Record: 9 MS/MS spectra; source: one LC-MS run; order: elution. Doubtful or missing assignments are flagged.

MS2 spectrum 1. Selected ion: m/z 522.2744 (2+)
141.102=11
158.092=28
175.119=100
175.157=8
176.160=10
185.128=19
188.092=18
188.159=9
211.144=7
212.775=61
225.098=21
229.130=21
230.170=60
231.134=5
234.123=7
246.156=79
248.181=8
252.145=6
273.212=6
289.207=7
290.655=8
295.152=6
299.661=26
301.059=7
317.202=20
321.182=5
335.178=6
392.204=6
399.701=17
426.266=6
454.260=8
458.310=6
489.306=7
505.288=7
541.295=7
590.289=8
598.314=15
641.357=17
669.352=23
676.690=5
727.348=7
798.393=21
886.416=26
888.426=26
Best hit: [TMT6plex]-SHSGAEAR (99%)
Calculated mass: 1042.5359 Da | Precursor error: -1.5 ppm | Cleavages seen: 7 of 7
Ion assignments: 175.119 (y1), 246.156 (y2), 590.289 (y6), 727.348 (y7), 317.202 (b1), 454.260 (b2), 541.295 (b3), 598.314 (b4), 299.661 (b4²⁺), 669.352 (b5), 335.178 (b5²⁺), 798.393 (b6), 399.701 (b6²⁺), 158.092 (y1-NH3), 229.130 (y2-NH3), 290.655 (b4-H2O²⁺), 289.207 (a1), 426.266 (a2), 641.357 (a5), 225.098 (HS internal), 230.170 (tag ion)

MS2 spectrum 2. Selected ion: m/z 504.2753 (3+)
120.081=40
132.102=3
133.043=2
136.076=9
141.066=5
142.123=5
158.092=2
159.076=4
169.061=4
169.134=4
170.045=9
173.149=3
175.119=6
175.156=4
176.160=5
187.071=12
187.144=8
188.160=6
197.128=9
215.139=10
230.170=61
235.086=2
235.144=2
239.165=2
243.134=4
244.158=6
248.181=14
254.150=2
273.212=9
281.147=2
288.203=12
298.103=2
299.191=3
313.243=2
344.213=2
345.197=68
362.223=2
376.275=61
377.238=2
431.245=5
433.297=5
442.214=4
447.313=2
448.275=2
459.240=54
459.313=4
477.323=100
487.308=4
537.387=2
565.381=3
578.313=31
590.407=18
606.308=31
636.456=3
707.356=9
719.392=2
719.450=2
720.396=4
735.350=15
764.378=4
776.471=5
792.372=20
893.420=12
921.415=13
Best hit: [TMT6plex]-N[Deamidated]NFEGEITK[TMT6plex] (80%); else [TMT6plex]-NN[Deamidated]FEGEITK[TMT6plex] (15%)
Same sequence; the site is what is uncertain.
Ion assignments, assuming the first: 376.275 (y1), 477.323 (y2), 239.165 (y2²⁺), 590.407 (y3), 719.450 (y4), 776.471 (y5), 345.197 (b1), 459.240 (b2), 606.308 (b3), 735.350 (b4), 792.372 (b5), 921.415 (b6), 459.313 (y2-H2O), 442.214 (b2-NH3), 431.245 (a2), 578.313 (a3), 707.356 (a4), 764.378 (a5), 893.420 (a6), 159.076 (EG-CO internal), 169.061 (EG-H2O internal), 187.071 (EG internal), 187.144 (IT-CO internal), 197.128 (IT-H2O internal), 215.139 (IT internal), 243.134 (EI internal), 120.081 (immonium F), 230.170 (tag ion)

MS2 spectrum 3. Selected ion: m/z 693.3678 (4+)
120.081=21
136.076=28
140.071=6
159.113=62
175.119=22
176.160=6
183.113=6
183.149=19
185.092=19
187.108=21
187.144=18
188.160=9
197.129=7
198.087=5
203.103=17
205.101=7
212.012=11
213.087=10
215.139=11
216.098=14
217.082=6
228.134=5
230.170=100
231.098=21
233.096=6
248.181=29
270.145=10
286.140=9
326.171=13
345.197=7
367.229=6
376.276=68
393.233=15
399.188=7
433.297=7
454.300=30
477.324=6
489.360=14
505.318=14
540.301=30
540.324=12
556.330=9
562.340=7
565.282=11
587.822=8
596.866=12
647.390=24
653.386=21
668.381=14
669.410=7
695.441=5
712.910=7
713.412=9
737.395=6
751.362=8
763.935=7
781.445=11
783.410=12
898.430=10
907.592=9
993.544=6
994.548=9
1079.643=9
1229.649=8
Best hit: SVTELNGDTITNTMTLGDIVYK[TMT6plex]R (90%)
Calculated mass: 2769.4422 Da | Precursor error: -0.0 ppm | Cleavages seen: 8 of 22
Ion assignments: 175.119 (y1), 695.441 (y3), 907.592 (y5), 454.300 (y5²⁺), 1079.643 (y7), 540.324 (y7²⁺), 596.866 (y8²⁺), 647.390 (y9²⁺), 712.910 (y10²⁺), 187.108 (b2), 270.145 (b3-H2O), 399.188 (b4-H2O), 159.113 (a2), 286.140 (LGD internal), 136.076 (immonium Y), 230.170 (tag ion), 713.412 (y10²⁺ M+1)

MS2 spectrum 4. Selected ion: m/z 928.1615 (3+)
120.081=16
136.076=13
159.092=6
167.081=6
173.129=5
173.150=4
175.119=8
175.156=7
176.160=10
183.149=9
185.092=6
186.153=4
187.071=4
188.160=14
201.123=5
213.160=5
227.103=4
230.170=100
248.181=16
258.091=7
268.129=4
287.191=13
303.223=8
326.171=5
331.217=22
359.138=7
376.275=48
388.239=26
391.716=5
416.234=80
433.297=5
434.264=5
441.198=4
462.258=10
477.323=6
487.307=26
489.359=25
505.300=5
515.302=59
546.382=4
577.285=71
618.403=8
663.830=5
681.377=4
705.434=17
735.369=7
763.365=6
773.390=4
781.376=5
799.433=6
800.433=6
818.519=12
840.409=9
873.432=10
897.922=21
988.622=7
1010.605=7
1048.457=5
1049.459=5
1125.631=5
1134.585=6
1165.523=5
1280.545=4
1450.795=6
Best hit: [TMT6plex]-GEVPC[Carbamidomethyl]TVTTASPLDDAVLSELK[TMT6plex] and a sodium ion in place of a proton (+21.982 Da), position not fixed by the fragments (90%)
Ion assignments: 376.275 (y1), 489.359 (y2), 618.403 (y3), 705.434 (y4), 818.519 (y5), 988.622 (y7), 1125.631 (y8), 1450.795 (y11), 1134.585 (y19²⁺), 287.191 (b1), 416.234 (b2), 515.302 (b3), 873.432 (b6), 388.239 (a2), 487.307 (a3), 167.081 (SP-H2O internal), 173.129 (TV-CO internal), 185.092 (SP internal), 201.123 (TV internal), 213.160 (VL internal), 258.091 (PC[Carbamidomethyl] internal), 326.171 (EVP internal), 359.138 (PC[Carbamidomethyl]T internal), 230.170 (tag ion)

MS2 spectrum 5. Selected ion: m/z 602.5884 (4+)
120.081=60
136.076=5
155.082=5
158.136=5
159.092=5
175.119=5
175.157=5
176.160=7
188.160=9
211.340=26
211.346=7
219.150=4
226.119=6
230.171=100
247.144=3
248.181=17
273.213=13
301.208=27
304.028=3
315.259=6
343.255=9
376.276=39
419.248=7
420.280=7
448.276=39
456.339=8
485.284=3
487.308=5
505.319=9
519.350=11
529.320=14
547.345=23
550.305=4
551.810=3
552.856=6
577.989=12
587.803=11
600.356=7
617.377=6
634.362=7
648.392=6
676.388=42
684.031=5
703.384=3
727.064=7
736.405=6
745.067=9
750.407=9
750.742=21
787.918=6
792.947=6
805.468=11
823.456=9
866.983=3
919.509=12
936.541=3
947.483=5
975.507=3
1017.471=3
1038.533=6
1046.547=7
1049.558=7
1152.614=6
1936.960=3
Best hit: [TMT6plex]-AFVEFLTDEIK[TMT6plex]EEK[TMT6plex] and a sodium ion in place of a proton (+21.982 Da), position not fixed by the fragments (90%)
Ion assignments: 376.276 (y1), 505.319 (y2), 634.362 (y3), 552.856 (y5²⁺), 617.377 (y6²⁺), 736.405 (y8²⁺), 792.947 (y9²⁺), 577.989 (y10³⁺), 301.208 (b1), 448.276 (b2), 547.345 (b3), 676.388 (b4), 823.456 (b5), 936.541 (b6), 487.308 (y2-H2O), 273.213 (a1), 420.280 (a2), 519.350 (a3), 648.392 (a4), 219.150 (FV-CO internal), 247.144 (FV internal), 120.081 (immonium F), 230.171 (tag ion)

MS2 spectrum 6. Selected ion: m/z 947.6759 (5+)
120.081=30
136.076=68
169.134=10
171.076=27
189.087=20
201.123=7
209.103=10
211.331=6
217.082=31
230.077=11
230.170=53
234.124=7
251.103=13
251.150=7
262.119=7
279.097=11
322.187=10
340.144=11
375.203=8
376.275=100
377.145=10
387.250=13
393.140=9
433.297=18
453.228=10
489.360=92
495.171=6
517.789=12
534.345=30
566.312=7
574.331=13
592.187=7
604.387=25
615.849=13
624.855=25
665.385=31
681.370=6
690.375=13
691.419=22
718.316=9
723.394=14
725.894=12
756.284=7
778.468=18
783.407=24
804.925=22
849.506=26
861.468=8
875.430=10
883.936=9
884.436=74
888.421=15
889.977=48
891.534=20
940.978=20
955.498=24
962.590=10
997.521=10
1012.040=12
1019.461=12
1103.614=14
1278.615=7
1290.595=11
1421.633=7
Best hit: TDYDNFLMAHLINEK[TMT6plex]DGETFQLMGLYGREPDLSSDIK[TMT6plex] (90%)
Calculated mass: 4733.3399 Da | Precursor error: +0.7 ppm | Cleavages seen: 15 of 36
Ion assignments: 376.275 (y1), 489.360 (y2), 604.387 (y3), 691.419 (y4), 891.534 (y6), 1103.614 (y8), 723.394 (y11²⁺), 804.925 (y12²⁺), 861.468 (y13²⁺), 889.977 (y14²⁺), 955.498 (y15²⁺), 1012.040 (y16²⁺), 217.082 (b2), 495.171 (b4), 756.284 (b6), 592.187 (b5-NH3), 189.087 (a2), 201.123 (LS internal), 209.103 (AH internal), 230.077 (DN internal), 234.124 (NF-CO internal), 251.103 (DY-CO internal), 251.150 (HL internal), 262.119 (NF internal), 279.097 (DY internal), 322.187 (AHL internal), 340.144 (MAH internal), 375.203 (NFL internal), 377.145 (DNF internal), 393.140 (YDN internal), 453.228 (LMAH internal), 120.081 (immonium F), 136.076 (immonium Y), 230.170 (tag ion)

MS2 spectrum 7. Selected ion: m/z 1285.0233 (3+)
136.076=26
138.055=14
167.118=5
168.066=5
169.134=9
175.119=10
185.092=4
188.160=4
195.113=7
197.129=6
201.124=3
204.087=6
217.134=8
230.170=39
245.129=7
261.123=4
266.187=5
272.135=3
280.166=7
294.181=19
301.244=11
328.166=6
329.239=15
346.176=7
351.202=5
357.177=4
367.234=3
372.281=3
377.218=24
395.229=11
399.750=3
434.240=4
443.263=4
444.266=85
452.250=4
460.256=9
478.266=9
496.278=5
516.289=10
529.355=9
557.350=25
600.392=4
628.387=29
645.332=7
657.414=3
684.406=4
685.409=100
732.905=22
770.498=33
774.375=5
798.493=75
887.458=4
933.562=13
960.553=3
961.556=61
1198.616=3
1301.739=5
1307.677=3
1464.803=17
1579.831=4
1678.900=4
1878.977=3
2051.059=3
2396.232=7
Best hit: [TMT6plex]-VDIAGIYPPVTTPFTATAEVDYGK[TMT6plex]LEENLNR with an M+1 precursor (99%)
Calculated mass: 3851.0399 Da | Cleavages seen: 19 of 30
Ion assignments: 175.119 (y1), 516.289 (y4), 645.332 (y5), 774.375 (y6), 887.458 (y7), 1301.739 (y9), 1464.803 (y10), 732.905 (y10²⁺), 1579.831 (y11), 1678.900 (y12), 1878.977 (y14), 2051.059 (y16), 2396.232 (y19), 1198.616 (y19²⁺), 329.239 (b1), 444.266 (b2), 557.350 (b3), 628.387 (b4), 685.409 (b5), 798.493 (b6), 961.556 (b7), 272.135 (y2-NH3), 301.244 (a1), 529.355 (a3), 600.392 (a4), 657.414 (a5), 770.498 (a6), 933.562 (a7), 167.118 (PP-CO internal), 169.134 (PV-CO internal), 195.113 (PP internal), 197.129 (PV internal), 201.124 (VT internal), 217.134 (PF-CO internal), 245.129 (PF internal), 261.123 (YP internal), 294.181 (PPV internal), 328.166 (TPF-H2O internal), 346.176 (TPF internal), 357.177 (ENL internal), 395.229 (PPVT internal), 496.278 (PPVTT internal), 136.076 (immonium Y), 230.170 (tag ion)

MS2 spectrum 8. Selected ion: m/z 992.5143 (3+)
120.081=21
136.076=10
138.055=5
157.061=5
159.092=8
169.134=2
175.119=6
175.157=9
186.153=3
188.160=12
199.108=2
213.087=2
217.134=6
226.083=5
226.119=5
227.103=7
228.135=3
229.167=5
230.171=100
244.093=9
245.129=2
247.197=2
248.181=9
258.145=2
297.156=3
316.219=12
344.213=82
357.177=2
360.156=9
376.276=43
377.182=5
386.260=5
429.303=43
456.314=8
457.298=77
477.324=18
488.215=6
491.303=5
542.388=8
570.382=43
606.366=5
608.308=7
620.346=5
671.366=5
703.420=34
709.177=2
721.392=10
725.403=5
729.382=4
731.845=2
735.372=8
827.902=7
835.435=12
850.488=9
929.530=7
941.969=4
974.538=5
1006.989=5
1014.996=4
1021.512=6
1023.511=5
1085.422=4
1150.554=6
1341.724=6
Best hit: [TMT6plex]-FC[Carbamidomethyl]ALNWENQSVFVLAMVDEDK[TMT6plex] with an M+2 precursor (75%); else none of these (25%)
Ion assignments: 376.276 (y1), 491.303 (y2), 620.346 (y3), 735.372 (y4), 608.308 (b3), 721.392 (b4), 835.435 (b5), 1021.512 (b6), 1150.554 (b7), 120.081 (immonium F), 159.092 (immonium W), 230.171 (tag ion)

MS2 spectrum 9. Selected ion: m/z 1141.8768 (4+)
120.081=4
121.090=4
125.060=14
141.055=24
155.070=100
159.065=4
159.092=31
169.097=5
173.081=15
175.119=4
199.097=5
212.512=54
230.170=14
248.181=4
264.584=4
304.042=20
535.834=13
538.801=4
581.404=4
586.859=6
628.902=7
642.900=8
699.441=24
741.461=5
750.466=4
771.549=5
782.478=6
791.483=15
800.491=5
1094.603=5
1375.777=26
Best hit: [TMT6plex]-IAK[TMT6plex]PSDTLITTVESNSSWWTNWVIPAISALAVALMYR with an M+1 precursor (55%); else none of these (45%)
Ion assignments: 175.119 (y1), 1094.603 (y10), 1375.777 (y13), 771.549 (b3), 535.834 (b6²⁺), 642.900 (b8²⁺), 699.441 (b9²⁺), 800.491 (b11²⁺), 538.801 (y10-H2O²⁺), 791.483 (b11-H2O²⁺), 159.092 (immonium W), 230.170 (tag ion)

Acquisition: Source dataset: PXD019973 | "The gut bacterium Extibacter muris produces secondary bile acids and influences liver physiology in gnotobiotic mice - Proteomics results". The sample originates from Mus musculus. Sample details: material: liver. The proteins had been digested by trypsin. Mass spectrometer used: Q Exactive HF.